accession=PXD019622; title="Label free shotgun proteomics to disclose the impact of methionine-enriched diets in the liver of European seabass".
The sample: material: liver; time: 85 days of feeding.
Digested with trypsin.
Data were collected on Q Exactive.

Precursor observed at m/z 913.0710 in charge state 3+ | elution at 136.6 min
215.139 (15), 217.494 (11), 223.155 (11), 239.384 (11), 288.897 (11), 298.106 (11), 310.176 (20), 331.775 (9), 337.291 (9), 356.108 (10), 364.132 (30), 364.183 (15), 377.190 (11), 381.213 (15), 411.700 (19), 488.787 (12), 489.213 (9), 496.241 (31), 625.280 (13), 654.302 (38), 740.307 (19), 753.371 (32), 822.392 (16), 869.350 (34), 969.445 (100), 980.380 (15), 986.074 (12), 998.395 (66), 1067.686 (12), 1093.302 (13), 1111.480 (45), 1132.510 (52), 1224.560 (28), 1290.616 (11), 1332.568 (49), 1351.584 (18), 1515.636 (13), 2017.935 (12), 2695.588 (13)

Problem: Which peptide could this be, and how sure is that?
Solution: HIMGTNVSEYMSYLLEEDEDAYK [0.99]

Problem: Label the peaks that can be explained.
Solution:
- y(2), 310.176
- y(3), 381.213
- y(4), 496.241
- y(5), 625.280
- y(6), 740.307
- y(7), 869.350
- y(8), 998.395
- y(9), 1111.480
- y(10), 1224.560
- b(6), 654.302
- b(7), 753.371
- b(7)^2, 377.190
- b(9), 969.445
- b(10), 1132.510
- y(8)-H2O, 980.380
- b(3)-H2O, 364.183
- b(8)-H2O, 822.392
- b(8)-H2O^2, 411.700
- b(12)-H2O, 1332.568
- a(2), 223.155

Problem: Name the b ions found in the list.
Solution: b6, b7, b9 and b10.

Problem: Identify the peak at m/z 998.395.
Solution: m/z 998.395 is due to y(8), that is, the last 8 residues (EEDEDAYK), charge 1+.